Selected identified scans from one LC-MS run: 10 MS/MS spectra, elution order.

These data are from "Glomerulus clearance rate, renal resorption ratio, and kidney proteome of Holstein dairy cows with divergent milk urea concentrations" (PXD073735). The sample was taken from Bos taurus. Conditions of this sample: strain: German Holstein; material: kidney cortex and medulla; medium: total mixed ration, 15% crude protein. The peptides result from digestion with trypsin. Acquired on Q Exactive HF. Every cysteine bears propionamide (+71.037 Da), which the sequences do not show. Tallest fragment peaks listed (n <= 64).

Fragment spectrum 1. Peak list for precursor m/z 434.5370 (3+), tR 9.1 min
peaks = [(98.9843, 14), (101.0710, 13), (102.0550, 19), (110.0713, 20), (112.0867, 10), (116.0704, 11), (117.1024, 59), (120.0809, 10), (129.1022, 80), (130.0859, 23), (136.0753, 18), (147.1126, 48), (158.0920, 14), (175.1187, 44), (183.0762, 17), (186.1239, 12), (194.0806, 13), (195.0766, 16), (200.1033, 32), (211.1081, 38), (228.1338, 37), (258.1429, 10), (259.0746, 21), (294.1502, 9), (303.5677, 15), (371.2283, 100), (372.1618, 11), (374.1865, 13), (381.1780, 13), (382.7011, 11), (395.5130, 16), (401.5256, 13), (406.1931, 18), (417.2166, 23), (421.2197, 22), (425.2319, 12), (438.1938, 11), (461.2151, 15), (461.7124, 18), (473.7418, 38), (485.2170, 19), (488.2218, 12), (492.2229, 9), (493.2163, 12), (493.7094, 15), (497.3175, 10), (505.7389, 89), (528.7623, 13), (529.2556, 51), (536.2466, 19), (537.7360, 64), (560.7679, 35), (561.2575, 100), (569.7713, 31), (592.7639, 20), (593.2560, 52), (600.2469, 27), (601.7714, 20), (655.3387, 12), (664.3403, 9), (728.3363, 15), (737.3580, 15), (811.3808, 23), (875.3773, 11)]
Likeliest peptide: VQAQM[Oxidation]KDYM[Oxidation]R
Match confidence: almost certain
Modifications: oxidation on M5 and oxidation on M9
Precursor error: -0.9 ppm
Explained intensity: 40%
Fragment annotation: [(175.1187, "y1"), (485.2170, "y3"), (600.2469, "y4"), (728.3363, "y5"), (875.3773, "y6"), (438.1938, "y6++"), (537.7360, "y8++"), (601.7714, "y9++"), (228.1338, "b2"), (158.0920, "y1-NH3"), (421.2197, "y3-CH4SO"), (536.2466, "y4-CH4SO"), (664.3403, "y5-CH4SO"), (811.3808, "y6-CH4SO"), (406.1931, "y6-CH4SO++"), (493.2163, "y7-H2O++"), (493.7094, "y7-NH3++"), (505.7389, "y8-CH4SO++"), (569.7713, "y9-CH4SO++"), (592.7639, "y9-H2O++"), (593.2560, "y9-NH3++"), (211.1081, "b2-NH3"), (101.0710, "imm. Q"), (112.0867, "imm. R-NH3"), (136.0753, "imm. Y")]

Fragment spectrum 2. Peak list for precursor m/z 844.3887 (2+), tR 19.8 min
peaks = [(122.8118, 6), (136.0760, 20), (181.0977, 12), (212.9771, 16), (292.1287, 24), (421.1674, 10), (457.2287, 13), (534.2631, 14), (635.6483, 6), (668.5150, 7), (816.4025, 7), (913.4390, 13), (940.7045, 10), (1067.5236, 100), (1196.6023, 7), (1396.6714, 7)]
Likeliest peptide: YQEAEPGPPGGSGSAQR
Match confidence: highly likely
Modifications: none
Precursor error: +1.8 ppm
Explained intensity: 77%
Organism: Bos taurus
Fragment annotation: [(816.4025, "y9"), (913.4390, "y10"), (457.2287, "y10++"), (1067.5236, "y12"), (534.2631, "y12++"), (1396.6714, "y15"), (292.1287, "b2"), (421.1674, "b3"), (136.0760, "imm. Y")]

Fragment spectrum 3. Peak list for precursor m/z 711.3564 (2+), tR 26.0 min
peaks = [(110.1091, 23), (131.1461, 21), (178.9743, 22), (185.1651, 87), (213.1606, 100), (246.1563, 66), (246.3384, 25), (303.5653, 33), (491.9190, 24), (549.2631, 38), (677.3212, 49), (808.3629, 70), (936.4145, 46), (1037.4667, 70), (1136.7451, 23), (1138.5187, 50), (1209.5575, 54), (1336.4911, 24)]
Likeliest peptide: VLATTQMQSTDAR
Match confidence: almost certain
Modifications: none
Precursor error: +0.2 ppm
Explained intensity: 76%
Fragment annotation: [(246.1563, "y2"), (549.2631, "y5"), (677.3212, "y6"), (808.3629, "y7"), (936.4145, "y8"), (1037.4667, "y9"), (1138.5187, "y10"), (1209.5575, "y11"), (213.1606, "b2"), (185.1651, "a2")]

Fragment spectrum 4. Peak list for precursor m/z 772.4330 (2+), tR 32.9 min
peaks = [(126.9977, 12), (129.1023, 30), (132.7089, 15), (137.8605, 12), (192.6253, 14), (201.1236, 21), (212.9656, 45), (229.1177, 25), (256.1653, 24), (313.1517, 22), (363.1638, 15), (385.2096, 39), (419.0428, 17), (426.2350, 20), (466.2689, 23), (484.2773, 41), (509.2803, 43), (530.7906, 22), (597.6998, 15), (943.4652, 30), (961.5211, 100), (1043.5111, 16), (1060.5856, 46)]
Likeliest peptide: EVVGVVPAGQVPQHK
Match confidence: highly likely
Modifications: none
Precursor error: -0.2 ppm
Explained intensity: 64%
Organism: Bos taurus
Fragment annotation: [(509.2803, "y4"), (961.5211, "y9"), (1060.5856, "y10"), (530.7906, "y10++"), (229.1177, "b2"), (385.2096, "b4"), (484.2773, "b5"), (129.1023, "y1-H2O"), (466.2689, "b5-H2O"), (201.1236, "a2"), (256.1653, "internal VVG")]

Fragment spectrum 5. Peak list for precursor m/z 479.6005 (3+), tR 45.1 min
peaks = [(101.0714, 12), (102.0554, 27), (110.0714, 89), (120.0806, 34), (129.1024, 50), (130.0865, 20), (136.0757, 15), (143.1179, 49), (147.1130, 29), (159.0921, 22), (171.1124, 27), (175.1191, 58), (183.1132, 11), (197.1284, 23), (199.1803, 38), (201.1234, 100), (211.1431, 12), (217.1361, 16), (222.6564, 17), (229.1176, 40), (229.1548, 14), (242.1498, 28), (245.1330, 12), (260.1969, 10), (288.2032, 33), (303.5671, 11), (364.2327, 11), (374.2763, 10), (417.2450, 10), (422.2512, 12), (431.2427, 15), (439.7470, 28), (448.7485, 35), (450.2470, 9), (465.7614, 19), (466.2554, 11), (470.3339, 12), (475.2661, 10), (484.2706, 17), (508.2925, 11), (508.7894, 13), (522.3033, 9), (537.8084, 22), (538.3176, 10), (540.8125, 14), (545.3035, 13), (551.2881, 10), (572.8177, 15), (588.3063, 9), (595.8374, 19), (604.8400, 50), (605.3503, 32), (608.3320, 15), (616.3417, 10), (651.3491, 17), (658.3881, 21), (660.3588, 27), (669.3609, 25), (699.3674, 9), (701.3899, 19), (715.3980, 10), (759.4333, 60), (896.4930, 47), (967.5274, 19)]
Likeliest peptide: VEGALAHTIQELR
Match confidence: almost certain
Modifications: none
Precursor error: +0.9 ppm
Explained intensity: 50%
Organism: Bos taurus
Fragment annotation: [(175.1191, "y1"), (288.2032, "y2"), (417.2450, "y3"), (545.3035, "y4"), (658.3881, "y5"), (759.4333, "y6"), (896.4930, "y7"), (448.7485, "y7++"), (967.5274, "y8"), (484.2706, "y8++"), (540.8125, "y9++"), (604.8400, "y11++"), (669.3609, "y12++"), (229.1176, "b2"), (439.7470, "y7-H2O++"), (475.2661, "y8-H2O++"), (595.8374, "y11-H2O++"), (201.1234, "a2"), (242.1498, "internal IQ"), (101.0714, "imm. Q"), (102.0554, "imm. E"), (110.0714, "imm. H")]

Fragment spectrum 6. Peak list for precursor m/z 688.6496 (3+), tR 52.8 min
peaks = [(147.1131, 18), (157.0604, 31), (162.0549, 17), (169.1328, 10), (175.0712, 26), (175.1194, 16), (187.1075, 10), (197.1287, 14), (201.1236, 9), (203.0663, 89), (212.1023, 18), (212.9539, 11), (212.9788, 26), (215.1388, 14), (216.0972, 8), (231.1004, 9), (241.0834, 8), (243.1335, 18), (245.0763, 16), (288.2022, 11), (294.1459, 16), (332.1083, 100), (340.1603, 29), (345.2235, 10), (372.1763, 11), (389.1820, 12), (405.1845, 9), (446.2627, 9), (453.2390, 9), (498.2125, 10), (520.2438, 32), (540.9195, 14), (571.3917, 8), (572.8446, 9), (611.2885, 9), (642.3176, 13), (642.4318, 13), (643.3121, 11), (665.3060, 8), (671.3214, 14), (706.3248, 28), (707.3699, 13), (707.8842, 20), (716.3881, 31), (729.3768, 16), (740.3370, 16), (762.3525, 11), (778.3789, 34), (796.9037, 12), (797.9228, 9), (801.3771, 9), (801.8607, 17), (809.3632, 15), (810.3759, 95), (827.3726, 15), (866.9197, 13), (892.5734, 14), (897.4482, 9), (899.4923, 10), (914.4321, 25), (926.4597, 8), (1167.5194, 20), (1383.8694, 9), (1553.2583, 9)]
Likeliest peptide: SDELPNQLSMKDWPEM[Oxidation]K
Match confidence: almost certain
Modifications: oxidation on M16
Precursor error: -3.4 ppm
Explained intensity: 53%
Fragment annotation: [(147.1131, "y1"), (294.1459, "y2"), (212.1023, "y3++"), (520.2438, "y4"), (706.3248, "y5"), (1167.5194, "y9"), (810.3759, "y13++"), (866.9197, "y14++"), (203.0663, "b2"), (332.1083, "b3"), (405.1845, "y3-H2O"), (778.3789, "y13-CH4SO++"), (801.3771, "y13-H2O++"), (801.8607, "y13-NH3++"), (175.0712, "a2"), (201.1236, "internal LS"), (215.1388, "internal EL-CO"), (243.1335, "internal EL"), (245.0763, "internal DE"), (340.1603, "internal PNQ"), (671.3214, "internal PNQLSM")]

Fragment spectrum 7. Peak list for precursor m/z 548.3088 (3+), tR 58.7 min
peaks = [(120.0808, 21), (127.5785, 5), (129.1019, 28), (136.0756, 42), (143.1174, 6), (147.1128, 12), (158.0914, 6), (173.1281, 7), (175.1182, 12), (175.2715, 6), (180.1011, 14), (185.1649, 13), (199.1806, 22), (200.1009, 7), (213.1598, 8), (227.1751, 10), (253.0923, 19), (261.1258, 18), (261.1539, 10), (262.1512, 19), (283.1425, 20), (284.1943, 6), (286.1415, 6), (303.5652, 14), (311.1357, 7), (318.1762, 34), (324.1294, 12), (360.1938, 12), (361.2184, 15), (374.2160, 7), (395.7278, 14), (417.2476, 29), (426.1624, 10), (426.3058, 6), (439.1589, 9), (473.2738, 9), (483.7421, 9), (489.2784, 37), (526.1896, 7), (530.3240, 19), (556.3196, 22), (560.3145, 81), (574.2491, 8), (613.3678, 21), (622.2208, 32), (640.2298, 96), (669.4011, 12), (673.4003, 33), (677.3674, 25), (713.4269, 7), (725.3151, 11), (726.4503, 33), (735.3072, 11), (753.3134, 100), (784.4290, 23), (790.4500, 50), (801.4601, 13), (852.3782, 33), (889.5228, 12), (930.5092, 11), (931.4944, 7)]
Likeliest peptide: LLGLTGSAEQIAQVSR
Match confidence: almost certain
Modifications: none
Precursor error: -0.3 ppm
Explained intensity: 24%
Organism: Bos taurus
Fragment annotation: [(175.1182, "y1"), (262.1512, "y2"), (361.2184, "y3"), (489.2784, "y4"), (560.3145, "y5"), (673.4003, "y6"), (801.4601, "y7"), (930.5092, "y8"), (227.1751, "b2"), (284.1943, "b3"), (713.4269, "b8"), (158.0914, "y1-NH3"), (784.4290, "y7-NH3"), (199.1806, "a2")]
Another precursor seems to contribute: DHADSNIVIM[Oxidation]LVGNK (3+), giving y1 147.1128, b2 253.0923, y2 261.1539, y3 318.1762, b3 324.1294, y4 417.2476, b4 439.1589, b5 526.1896, b6 640.2298, y6 677.3674, b7 753.3134, y7 790.4500, y8 889.5228

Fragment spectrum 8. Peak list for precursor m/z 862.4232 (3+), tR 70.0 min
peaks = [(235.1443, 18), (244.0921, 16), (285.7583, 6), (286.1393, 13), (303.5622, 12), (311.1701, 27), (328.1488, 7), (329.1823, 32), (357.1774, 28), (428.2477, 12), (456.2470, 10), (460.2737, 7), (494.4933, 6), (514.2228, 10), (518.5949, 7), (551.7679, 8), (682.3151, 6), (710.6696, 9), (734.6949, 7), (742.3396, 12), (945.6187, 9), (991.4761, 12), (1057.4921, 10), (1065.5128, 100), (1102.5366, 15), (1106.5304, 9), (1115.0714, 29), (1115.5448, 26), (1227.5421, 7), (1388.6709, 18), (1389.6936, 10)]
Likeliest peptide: ADGIVPETWIDGPKDTSVEDALEK
Match confidence: highly likely
Modifications: none
Precursor error: -2.6 ppm
Explained intensity: 61%
Organism: Bos taurus
Fragment annotation: [(460.2737, "y4"), (991.4761, "y9"), (1106.5304, "y10"), (1388.6709, "y13"), (1065.5128, "y19++"), (1115.0714, "y20++"), (244.0921, "b3"), (357.1774, "b4"), (456.2470, "b5"), (329.1823, "a4"), (428.2477, "a5"), (286.1393, "internal DGI"), (328.1488, "internal PET"), (742.3396, "internal PETWID")]

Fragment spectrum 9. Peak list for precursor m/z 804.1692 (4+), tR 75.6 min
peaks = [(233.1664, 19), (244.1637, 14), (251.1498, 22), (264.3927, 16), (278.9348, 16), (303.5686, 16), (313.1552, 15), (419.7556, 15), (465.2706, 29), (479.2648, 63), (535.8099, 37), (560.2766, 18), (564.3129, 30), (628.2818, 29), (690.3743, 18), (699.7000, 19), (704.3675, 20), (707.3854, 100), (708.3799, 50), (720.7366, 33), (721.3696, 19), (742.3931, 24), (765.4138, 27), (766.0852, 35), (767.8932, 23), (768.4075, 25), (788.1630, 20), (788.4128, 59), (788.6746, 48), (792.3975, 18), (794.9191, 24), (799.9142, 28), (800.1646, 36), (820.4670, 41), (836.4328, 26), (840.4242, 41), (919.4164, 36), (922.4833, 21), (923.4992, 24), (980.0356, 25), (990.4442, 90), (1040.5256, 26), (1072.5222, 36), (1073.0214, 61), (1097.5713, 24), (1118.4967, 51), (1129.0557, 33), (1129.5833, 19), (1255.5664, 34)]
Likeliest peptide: GRPAPLDLHLGM[Oxidation]FLPTLLHQATEEQQER
Match confidence: highly likely
Modifications: oxidation on M12
Precursor error: +2.4 ppm
Explained intensity: 62%
Organism: Bos taurus
Fragment annotation: [(560.2766, "y4"), (919.4164, "y7"), (990.4442, "y8"), (1118.4967, "y9"), (1255.5664, "y10"), (628.2818, "y10++"), (840.4242, "y14++"), (1072.5222, "y18++"), (1129.0557, "y19++"), (836.4328, "y21+++"), (479.2648, "b5"), (707.3854, "b7"), (820.4670, "b8"), (535.8099, "b10++"), (564.3129, "b11++"), (923.4992, "b17++"), (980.0356, "b18++"), (1040.5256, "y18-CH4SO++"), (788.1630, "precursor-CH4SO++++"), (799.9142, "precursor-NH3++++"), (251.1498, "internal LH"), (788.4128, "precursor-CH4SO++++ M+1"), (800.1646, "precursor-NH3++++ M+1"), (1073.0214, "y18++ M+1")]

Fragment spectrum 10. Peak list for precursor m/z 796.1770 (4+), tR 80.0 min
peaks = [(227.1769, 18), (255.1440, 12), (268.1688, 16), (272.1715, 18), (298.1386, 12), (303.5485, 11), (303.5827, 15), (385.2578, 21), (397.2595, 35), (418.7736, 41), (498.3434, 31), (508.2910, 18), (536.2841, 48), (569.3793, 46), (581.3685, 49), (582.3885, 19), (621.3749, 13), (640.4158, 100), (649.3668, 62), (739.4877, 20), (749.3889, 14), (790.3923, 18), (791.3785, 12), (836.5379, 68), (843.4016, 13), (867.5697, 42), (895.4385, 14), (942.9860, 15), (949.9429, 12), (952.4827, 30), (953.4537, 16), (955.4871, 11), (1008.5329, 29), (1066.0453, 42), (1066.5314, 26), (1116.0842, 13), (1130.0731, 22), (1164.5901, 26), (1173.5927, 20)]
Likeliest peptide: IIELDQYLDREHYTLIDQSPVAAILPR
Match confidence: highly likely
Modifications: none
Precursor error: -0.9 ppm
Explained intensity: 53%
Organism: Bos taurus
Fragment annotation: [(272.1715, "y2"), (385.2578, "y3"), (498.3434, "y4"), (569.3793, "y5"), (640.4158, "y6"), (739.4877, "y7"), (836.5379, "y8"), (418.7736, "y8++"), (227.1769, "b2"), (895.4385, "b14++"), (1008.5329, "b16++"), (1066.0453, "b17++"), (1130.0731, "b18++"), (1173.5927, "b19++"), (255.1440, "y2-NH3"), (942.9860, "b15-H2O++"), (1164.5901, "b19-H2O++"), (268.1688, "internal PVA")]